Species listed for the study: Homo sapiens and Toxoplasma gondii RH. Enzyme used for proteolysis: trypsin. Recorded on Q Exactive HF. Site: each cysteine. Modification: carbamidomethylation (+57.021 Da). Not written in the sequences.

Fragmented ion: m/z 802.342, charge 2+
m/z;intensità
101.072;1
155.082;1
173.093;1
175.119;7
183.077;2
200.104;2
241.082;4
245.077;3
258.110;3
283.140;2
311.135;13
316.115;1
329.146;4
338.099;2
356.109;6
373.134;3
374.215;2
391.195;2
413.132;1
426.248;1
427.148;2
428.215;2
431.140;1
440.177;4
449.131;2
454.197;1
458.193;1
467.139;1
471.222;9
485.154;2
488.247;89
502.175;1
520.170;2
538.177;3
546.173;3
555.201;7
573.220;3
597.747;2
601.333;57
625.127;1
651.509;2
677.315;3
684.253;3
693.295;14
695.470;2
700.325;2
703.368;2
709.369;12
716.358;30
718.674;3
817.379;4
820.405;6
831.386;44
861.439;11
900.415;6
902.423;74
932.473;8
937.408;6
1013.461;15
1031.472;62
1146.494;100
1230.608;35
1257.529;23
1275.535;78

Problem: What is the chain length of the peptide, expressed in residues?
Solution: Its length is 14 residues.

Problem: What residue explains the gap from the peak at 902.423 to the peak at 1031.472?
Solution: The step is 129.049; glutamate (E) has residue mass 129.043 and matches it.

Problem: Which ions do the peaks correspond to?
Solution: y1 +R = 175.119 | y3 +TD = 391.195 | y4 +P = 488.247 | y5 +I = 601.333 | y6 +D = 716.358 | y7 +D = 831.386 | y8 +A = 902.423 | y9 +E = 1031.472 | y10 +D = 1146.494 | y11 +E = 1275.535 | b3 +EAQ = 329.146 | b4 +E = 458.193 | b5 +D = 573.220 | y4-NH3 = 471.222 | y9-H2O = 1013.461 | y11-H2O = 1257.529 | y12-H2O²⁺ = 693.295 | b2-H2O = 183.077 | b3-H2O = 311.135 | b4-H2O = 440.177 | b5-H2O = 555.201 | b6-H2O = 684.253 | a2 = 173.093 | internal AQ = 200.104 | internal ED = 245.077 | internal QE = 258.110 | internal DEA = 316.115 | internal QED = 373.134 | internal DEAD = 431.140 | imm Q = 101.072

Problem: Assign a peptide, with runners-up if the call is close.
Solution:
#1 EAQEDEADDIPTDR (99%)

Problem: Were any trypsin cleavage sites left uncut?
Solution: Missed sites: 0.

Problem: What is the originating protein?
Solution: Rhoptry protein ROP12 (BN1205_045220, B9QFH2, Toxoplasma gondii), residues 66 to 79.

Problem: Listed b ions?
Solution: b3, b4 and b5.

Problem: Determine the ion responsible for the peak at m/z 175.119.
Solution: mz=175.119; ion=y1; description=the last residue (R), charge 1+